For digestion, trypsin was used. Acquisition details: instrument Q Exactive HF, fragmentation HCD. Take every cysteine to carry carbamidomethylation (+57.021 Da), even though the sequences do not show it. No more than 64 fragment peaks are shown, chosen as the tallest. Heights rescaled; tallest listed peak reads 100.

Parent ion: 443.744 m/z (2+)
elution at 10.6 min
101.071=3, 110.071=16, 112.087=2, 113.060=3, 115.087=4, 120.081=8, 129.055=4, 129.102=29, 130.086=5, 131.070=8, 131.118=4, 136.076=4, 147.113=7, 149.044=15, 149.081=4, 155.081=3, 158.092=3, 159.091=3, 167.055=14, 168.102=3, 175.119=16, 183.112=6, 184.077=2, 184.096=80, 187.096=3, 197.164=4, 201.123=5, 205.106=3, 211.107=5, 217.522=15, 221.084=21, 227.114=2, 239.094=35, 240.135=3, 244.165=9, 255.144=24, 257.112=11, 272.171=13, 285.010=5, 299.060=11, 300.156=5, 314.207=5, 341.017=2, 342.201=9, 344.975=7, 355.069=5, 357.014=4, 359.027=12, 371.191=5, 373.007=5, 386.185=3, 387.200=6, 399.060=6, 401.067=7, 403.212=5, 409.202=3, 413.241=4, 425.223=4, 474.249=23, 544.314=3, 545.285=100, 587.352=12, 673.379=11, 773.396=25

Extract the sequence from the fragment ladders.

Precursor m/z = 443.744, charge = 2+, neutral mass = 885.473 Da.

Stepping through the y ions from the C-terminus, beginning from water plus a proton (19.018):
y1 175.119: +156.101 = R
y2 272.171: +97.052 = P
y3 403.212: +131.041 = M
y4 474.249: +71.037 = A
y5 545.285: +71.036 = A
y 773.396: +228.111 = tentatively D + L/I, or E + V, or M + P, order unknown
MH+ exceeds the last y ion by 113.08, corresponding to L/I

For the b series, read from the N-terminus and start from a proton (1.007):
b 342.201: +341.194 = residues left unassigned
b 413.241: +71.040 = A

From these steps alone: L<228.111>AAMPR. I and L are not distinguished.

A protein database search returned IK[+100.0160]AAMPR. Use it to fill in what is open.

K[+100.0160] accounts for the 228.111 gap (calc. 228.111).
The peptide's calculated mass is 885.474 Da.

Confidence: very strong
Labelled peaks: 175.119 (y(1)), 272.171 (y(2)), 403.212 (y(3)), 474.249 (y(4)), 545.285 (y(5)), 773.396 (y(6)), 387.200 (y(6)(2+)), 342.201 (b(2)), 413.241 (b(3)), 158.092 (y(1)-NH3), 255.144 (y(2)-NH3), 386.185 (y(3)-NH3), 314.207 (a(2)), 371.191 (internal K[+100.0160]AA), 112.087 (imm. R-NH3)